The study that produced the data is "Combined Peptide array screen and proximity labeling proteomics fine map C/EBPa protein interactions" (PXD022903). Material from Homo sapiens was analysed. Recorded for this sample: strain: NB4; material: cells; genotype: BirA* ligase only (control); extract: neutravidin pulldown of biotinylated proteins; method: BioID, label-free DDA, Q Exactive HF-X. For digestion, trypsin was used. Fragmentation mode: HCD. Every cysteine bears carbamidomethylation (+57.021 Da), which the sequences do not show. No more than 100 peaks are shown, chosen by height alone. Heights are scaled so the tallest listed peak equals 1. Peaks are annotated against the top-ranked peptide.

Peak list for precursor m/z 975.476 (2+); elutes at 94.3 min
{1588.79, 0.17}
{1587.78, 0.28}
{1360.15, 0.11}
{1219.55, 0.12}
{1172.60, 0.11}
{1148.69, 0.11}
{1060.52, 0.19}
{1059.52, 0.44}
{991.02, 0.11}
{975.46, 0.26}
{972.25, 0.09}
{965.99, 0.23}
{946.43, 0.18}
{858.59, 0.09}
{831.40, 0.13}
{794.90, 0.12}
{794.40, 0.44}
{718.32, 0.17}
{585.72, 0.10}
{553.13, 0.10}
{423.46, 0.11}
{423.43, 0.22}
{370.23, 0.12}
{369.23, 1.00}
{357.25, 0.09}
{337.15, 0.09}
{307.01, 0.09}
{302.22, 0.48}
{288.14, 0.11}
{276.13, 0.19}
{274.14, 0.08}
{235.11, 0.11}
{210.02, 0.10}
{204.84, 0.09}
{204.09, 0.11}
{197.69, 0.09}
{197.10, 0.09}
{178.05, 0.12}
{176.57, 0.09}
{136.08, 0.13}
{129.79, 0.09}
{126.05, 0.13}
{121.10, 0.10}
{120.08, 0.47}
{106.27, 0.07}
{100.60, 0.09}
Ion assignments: 369.23 is y3, 718.32 is y6, 831.40 is y7, 946.43 is y8, 1059.52 is y9, 1172.60 is y10, 1587.78 is y14, 794.40 is y14 2+, 276.13 is b3, 235.11 is internal-FS, 120.08 is imm(F), 370.23 is y3 isotope, 794.90 is y14 2+ isotope, 1060.52 is y9 isotope, 1588.79 is y14 isotope
Potential peptides:
1) GAFSPFGNIIDLSM[+15.9949]DPPR (confidence 90%)
Calculated monoisotopic mass: 1948.9353 Da | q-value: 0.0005 | Source protein: Negative elongation factor E (NELFE, P18615) | Organism: Homo sapiens